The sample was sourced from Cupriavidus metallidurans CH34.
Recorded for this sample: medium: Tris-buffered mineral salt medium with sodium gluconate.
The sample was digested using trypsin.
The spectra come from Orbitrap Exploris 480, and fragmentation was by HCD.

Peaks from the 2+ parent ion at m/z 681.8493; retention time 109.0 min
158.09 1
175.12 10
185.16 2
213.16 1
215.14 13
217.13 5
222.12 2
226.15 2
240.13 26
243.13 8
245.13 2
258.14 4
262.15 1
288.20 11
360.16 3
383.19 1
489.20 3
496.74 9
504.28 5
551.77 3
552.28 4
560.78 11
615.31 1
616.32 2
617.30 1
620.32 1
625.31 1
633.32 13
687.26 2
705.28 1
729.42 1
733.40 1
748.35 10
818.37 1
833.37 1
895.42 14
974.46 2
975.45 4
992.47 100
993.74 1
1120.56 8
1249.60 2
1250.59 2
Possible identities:
  IEKPFDESELR: 99%
Formula: C60H95N15O21; Calculated mass: 1361.6827 Da; Matched intensity: 93%; Backbone bonds with an ion: 9 of 10; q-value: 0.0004; Protein match: Two component transcriptional regulator, LuxR family (Rmet_1194, Q1LP46); Precursor neutral mass: 1361.684 Da; Order not fixed by the main ion series: S8-E9
Annotation:
158.09 1 y1-NH3+
175.12 10 y1+
185.16 2 ?
213.16 1 ?
215.14 13 a2+
217.13 5 PF-CO internal
222.12 2 ?
226.15 2 KP internal
240.13 26 EK-H2O internal
243.13 8 b2+
245.13 2 PF internal
258.14 4 EK internal
262.15 1 ?
288.20 11 y2+
360.16 3 PFD internal
383.19 1 ?
489.20 3 PFDE internal
496.74 9 y8++
504.28 5 y4+
551.77 3 y9-H2O++
552.28 4 y9-NH3++
560.78 11 y9++
615.31 1 y5-H2O+
616.32 2 ?
617.30 1 ?
620.32 1 ?
625.31 1 y10++
633.32 13 y5+
687.26 2 ?
705.28 1 PFDESE internal
729.42 1 ?
733.40 1 ?
748.35 10 y6+
818.37 1 ?
833.37 1 ?
895.42 14 y7+
974.46 2 y8-H2O+
975.45 4 y8-NH3+
992.47 100 y8+
993.74 1 ?
1120.56 8 y9+
1249.60 2 y10+
1250.59 2 ?